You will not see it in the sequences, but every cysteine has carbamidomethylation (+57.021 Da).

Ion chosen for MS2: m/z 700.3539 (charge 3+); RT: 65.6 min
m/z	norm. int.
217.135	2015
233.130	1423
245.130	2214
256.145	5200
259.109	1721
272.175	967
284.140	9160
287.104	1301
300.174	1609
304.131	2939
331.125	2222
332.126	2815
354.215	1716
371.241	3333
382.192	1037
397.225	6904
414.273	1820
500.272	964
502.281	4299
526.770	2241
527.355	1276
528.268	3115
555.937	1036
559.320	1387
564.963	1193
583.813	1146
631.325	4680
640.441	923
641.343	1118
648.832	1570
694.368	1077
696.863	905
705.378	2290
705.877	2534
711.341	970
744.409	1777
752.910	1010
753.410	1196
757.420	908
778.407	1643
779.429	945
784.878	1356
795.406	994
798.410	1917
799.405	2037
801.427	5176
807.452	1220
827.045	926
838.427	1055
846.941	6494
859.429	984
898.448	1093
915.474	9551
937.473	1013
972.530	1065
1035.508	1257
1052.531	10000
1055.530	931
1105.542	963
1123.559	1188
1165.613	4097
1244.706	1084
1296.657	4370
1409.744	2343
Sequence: GYWPWLMLHNGIEMPVR (99%)
Modifications: none
Calculated monoisotopic mass: 2098.0281 Da
Mass error: +5.6 ppm
Matched intensity: 72%
Cleavages seen: 12 of 16
Protein match: Basic juvenile hormone-suppressible protein 2-like (LOC113516016, A0A6J1WMG8)
Taxon: Galleria mellonella
Order not fixed by the main ion series: G1-W3, P15-R17
Assigned peaks: int(LM-CO) = 217.135, int(LM) = 245.130, int(WP-CO) = 256.145, int(WL-CO) = 272.175, int(WP) = 284.140, int(WL) = 300.174, y3-NH3 = 354.215, y3 = 371.241, int(MLH) = 382.192, int(PWL) = 397.225, y4 = 502.281, y9²⁺ = 526.770, int(PWLM) = 528.268, y14³⁺ = 564.963, y5 = 631.325, y11²⁺ = 648.832, y12-NH3²⁺ = 696.863, y12²⁺ = 705.378, y12²⁺ 13C = 705.877, y6 = 744.409, int(PWLMLH) = 778.407, y13²⁺ = 798.410, y7 = 801.427, y14-NH3²⁺ = 838.427, y14²⁺ = 846.941, y8-NH3 = 898.448, y8 = 915.474, y9-NH3 = 1035.508, y9 = 1052.531, y10 = 1165.613, y11 = 1296.657, y12 = 1409.744

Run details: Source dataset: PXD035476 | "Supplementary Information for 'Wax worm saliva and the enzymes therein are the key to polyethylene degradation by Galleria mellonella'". Organism(s): Galleria mellonella. Sample details: material: saliva; time: larva; medium: beeswax. Proteolysis: trypsin. Acquired on Q Exactive HF.